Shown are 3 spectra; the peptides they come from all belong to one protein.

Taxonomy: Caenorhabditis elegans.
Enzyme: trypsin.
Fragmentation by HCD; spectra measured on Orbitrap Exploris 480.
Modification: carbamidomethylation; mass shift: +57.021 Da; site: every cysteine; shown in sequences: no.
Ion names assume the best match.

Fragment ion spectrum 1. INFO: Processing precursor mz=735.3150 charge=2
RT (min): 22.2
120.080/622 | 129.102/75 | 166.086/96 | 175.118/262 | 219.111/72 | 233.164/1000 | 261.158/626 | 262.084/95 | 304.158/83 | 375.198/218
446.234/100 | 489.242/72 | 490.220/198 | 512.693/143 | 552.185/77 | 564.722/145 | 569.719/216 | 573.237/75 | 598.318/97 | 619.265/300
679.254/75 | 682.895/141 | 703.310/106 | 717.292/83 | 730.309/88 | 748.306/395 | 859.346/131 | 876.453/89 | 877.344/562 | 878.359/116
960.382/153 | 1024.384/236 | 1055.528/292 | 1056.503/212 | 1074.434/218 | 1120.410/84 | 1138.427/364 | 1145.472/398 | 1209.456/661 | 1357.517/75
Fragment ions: 175.118 (y(1) +R), 304.158 (y(2) +E), 375.198 (y(3) +A), 490.220 (y(4) +D), 619.265 (y(5) +E), 748.306 (y(6) +E), 877.344 (y(7) +E), 1024.384 (y(8) +M(+15.99)), 512.693 (y(8)^2+), 1138.427 (y(9) +N), 569.719 (y(9)^2+), 1209.456 (y(10) +A), 261.158 (b(2) +LF), 446.234 (b(4) +AN), 730.309 (y(6)-H2O), 859.346 (y(7)-H2O), 960.382 (y(8)-CH4SO), 1074.434 (y(9)-CH4SO), 1120.410 (y(9)-H2O), 233.164 (a(2)), 703.310 (parent-CH4SO^2+), 219.111 (int. FA), 262.084 (int. NM(+15.99)), 120.080 (F immonium)
Leading candidate: LFANM(+15.99)EEEDAER - very high

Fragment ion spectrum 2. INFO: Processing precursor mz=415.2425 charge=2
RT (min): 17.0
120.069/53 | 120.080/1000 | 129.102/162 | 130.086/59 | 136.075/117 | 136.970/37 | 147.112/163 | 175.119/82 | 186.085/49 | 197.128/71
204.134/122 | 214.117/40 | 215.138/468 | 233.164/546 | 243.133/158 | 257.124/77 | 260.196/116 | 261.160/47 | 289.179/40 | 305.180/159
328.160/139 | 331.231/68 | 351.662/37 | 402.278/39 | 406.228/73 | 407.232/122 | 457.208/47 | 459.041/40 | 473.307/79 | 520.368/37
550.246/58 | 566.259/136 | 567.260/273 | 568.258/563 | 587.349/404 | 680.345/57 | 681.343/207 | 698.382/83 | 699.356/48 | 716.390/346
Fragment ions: 147.112 (y(1) +K), 260.196 (y(2) +L), 331.231 (y(3) +A), 473.307 (y(5) +AA), 587.349 (y(6) +N), 716.390 (y(7) +E), 243.133 (b(2) +LE), 129.102 (y(1)-H2O), 130.086 (y(1)-NH3), 698.382 (y(7)-H2O), 215.138 (a(2)), 214.117 (int. AAA), 257.124 (int. NAA), 328.160 (int. NAAA)
Leading candidate: LENAAALK - very high

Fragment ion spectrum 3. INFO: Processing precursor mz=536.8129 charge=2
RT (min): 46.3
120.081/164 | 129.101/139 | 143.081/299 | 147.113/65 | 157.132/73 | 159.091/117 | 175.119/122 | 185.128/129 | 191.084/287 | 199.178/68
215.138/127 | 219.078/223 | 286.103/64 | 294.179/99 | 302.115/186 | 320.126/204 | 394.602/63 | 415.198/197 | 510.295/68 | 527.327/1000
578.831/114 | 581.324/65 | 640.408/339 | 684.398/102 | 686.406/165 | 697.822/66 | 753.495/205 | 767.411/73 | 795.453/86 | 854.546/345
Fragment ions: 175.119 (y(1) +R), 527.327 (y(5)), 640.408 (y(6) +L), 753.495 (y(7) +L), 854.546 (y(8) +T), 219.078 (b(2) +SM), 320.126 (b(3) +T), 510.295 (y(5)-NH3), 302.115 (b(3)-H2O), 415.198 (b(4)-H2O), 767.411 (b(8)-H2O), 191.084 (a(2)), 143.081 (int. AA), 157.132 (int. AI-CO), 185.128 (int. AI), 215.138 (int. TL)
Leading candidate: SMTLLPAAIR - very high

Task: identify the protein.
E3 ubiquitin-protein ligase listerin (Y54E10A.11, Q65XX2).

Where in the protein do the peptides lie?
LFANMEEEDAER (693-704), LENAAALK (1119-1126), SMTLLPAAIR (1253-1262).

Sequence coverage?
30/1446 residues (2%).